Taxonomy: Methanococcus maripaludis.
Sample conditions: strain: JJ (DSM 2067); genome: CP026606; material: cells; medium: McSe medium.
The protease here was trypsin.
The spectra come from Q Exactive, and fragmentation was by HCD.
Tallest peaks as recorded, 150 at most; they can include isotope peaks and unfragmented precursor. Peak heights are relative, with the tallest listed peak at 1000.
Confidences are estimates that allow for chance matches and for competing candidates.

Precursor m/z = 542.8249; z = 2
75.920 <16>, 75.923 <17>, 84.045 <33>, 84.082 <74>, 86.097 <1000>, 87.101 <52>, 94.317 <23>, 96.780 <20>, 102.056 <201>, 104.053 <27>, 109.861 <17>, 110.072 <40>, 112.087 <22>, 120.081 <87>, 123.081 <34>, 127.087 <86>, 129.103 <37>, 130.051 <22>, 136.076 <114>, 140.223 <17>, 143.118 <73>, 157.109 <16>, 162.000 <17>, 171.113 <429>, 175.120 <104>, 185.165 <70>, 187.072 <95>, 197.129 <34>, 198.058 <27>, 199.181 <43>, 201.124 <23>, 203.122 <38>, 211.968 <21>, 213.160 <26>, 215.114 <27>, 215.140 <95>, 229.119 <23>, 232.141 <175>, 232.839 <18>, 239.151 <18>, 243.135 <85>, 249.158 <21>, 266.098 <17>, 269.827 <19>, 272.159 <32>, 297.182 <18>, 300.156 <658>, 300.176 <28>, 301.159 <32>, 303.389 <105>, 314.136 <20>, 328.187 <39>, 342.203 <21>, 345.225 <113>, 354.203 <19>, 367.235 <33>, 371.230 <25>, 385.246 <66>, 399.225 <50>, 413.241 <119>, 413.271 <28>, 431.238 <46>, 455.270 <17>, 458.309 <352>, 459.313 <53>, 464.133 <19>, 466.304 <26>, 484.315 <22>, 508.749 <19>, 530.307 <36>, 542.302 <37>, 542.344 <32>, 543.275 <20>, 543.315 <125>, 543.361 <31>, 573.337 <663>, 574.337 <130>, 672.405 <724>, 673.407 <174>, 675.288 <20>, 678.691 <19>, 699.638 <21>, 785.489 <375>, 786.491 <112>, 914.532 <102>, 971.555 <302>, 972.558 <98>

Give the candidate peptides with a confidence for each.
LGELVDLIGR (confidence 99%)

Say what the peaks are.
175.120 is y1; 232.141 is y2; 345.225 is y3; 458.309 is y4; 573.337 is y5; 672.405 is y6; 785.489 is y7; 914.532 is y8; 971.555 is y9; 171.113 is b2; 300.156 is b3; 413.241 is b4; 157.109 is y1-H2O; 215.114 is y2-NH3; 143.118 is a2; 272.159 is a3; 385.246 is a4; 185.165 is int. LV-CO; 187.072 is int. GE; 201.124 is int. DL-CO; 213.160 is int. LV; 215.140 is int. EL-CO; 229.119 is int. DL; 243.135 is int. EL; 328.187 is int. LVD; 342.203 is int. ELV; 399.225 is int. GELV; 84.045 is imm(E-H2O); 86.097 is imm(L/I); 102.056 is imm(E); 112.087 is imm(R-NH3); 87.101 is imm(L/I) isotope; 301.159 is b3 isotope; 459.313 is y4 isotope; 574.337 is y5 isotope; 673.407 is y6 isotope; 786.491 is y7 isotope; 972.558 is y9 isotope

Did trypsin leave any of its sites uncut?
No.

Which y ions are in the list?
y1, y2, y3, y4, y5, y6, y7, y8 and y9.

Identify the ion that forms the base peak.
For m/z 86.097, the assignment is imm(L/I): the immonium ion of leucine or isoleucine.